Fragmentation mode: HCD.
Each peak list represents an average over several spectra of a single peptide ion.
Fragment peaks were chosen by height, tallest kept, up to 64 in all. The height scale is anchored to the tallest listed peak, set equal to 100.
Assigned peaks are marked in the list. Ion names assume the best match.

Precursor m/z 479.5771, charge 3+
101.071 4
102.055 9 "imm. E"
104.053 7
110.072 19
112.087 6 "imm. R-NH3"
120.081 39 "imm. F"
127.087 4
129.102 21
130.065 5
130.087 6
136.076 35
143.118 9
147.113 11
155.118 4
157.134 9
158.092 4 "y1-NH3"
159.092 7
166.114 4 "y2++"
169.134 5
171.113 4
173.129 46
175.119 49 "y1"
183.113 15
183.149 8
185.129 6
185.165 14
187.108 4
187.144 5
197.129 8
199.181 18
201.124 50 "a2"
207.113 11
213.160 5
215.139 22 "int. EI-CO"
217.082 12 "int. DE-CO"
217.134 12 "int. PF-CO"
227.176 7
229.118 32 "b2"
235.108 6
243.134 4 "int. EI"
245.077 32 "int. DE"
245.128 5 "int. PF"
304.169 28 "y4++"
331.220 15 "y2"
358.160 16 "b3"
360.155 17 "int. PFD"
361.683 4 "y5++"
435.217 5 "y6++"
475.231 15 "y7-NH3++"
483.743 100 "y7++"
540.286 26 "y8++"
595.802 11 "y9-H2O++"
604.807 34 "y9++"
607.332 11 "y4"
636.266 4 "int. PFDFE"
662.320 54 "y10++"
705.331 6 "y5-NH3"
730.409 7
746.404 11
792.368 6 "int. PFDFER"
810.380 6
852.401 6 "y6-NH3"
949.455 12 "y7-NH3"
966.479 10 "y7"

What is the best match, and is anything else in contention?
IDEIPFDFERR, almost certain